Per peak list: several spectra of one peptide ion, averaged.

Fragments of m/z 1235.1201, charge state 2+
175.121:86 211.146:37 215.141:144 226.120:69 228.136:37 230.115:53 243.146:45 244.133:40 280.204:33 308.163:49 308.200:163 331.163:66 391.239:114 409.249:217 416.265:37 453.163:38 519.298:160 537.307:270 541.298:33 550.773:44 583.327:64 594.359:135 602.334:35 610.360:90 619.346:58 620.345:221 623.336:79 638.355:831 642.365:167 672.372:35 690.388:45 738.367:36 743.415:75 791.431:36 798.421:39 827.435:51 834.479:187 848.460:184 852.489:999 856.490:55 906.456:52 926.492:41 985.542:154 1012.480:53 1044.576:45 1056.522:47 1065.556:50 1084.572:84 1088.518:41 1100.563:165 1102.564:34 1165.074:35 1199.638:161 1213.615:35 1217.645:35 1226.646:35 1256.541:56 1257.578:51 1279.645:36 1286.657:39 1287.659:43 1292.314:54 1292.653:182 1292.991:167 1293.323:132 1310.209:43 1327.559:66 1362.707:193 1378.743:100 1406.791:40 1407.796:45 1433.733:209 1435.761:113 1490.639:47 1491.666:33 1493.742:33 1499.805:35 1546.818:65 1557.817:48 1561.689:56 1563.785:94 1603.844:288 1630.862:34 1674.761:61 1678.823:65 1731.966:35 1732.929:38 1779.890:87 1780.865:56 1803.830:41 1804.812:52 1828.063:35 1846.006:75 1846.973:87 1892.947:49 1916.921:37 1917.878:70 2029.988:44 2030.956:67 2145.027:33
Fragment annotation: y1 = 175.121, y5 = 623.336, b6-H2O = 672.372, b6 = 690.388, y6 = 738.367, b7 = 791.431, b8 = 906.456, y9 = 1065.556, y20-NH3 2+ = 1088.518, p-NH3 2+ = 1226.646, y11 = 1279.645, y12 = 1378.743, y14-NH3 = 1546.818, y14 = 1563.785, y15 = 1678.823, y16 = 1779.890, y16 isotope = 1780.865, b17 = 1846.973, y17 = 1892.947
Sequence: LYGDKLTN(+0.98)ANVVDDVIDFMLGR
Chance of being right: 0.85
Modifications: deamidation on N8; Formula: C109H173N27O36S; Calculated mass: 2468.2257 Da; Matched intensity: 12%; Bond coverage: 10 of 21; Source protein: Glycine--tRNA ligase beta subunit (glyS, P00961)

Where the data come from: Organism(s): Escherichia coli. The experiment used HCD for fragmentation.